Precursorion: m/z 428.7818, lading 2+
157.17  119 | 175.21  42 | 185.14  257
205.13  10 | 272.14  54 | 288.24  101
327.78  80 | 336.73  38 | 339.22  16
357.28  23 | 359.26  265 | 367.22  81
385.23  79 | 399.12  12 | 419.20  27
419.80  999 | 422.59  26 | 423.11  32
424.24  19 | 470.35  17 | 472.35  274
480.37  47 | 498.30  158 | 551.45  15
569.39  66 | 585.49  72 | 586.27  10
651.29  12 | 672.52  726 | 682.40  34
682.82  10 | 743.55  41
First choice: LASLLALR
Probability: 0.99
Mass error: -6.0 ppm
Intensity explained: 95%
Taxon: Prymnesium parvum
Order not fixed by the main ion series: none
Fragment assignments: 175.21 (y1); 288.24 (y2); 359.26 (y3); 472.35 (y4); 585.49 (y5); 672.52 (y6); 336.73 (y6 2+); 743.55 (y7); 185.14 (b2); 272.14 (b3); 385.23 (b4); 498.30 (b5); 569.39 (b6); 682.40 (b7); 327.78 (y6-H2O 2+); 367.22 (b4-H2O); 480.37 (b5-H2O); 357.28 (a4); 157.17 (a2 or y1-H2O); 419.80 (precursor-H2O 2+)

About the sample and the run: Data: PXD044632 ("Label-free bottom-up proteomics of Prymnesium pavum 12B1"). Organism: Prymnesium parvum. Sample details: strain: 12B1; material: lyophilized cell pellet; extract: tryptic peptides (urea/SDS lysate). Protease used: trypsin. Note that the data were acquired on Orbitrap Fusion with CID fragmentation. Fragments were measured at unit resolution, so match them within 0.5 m/z.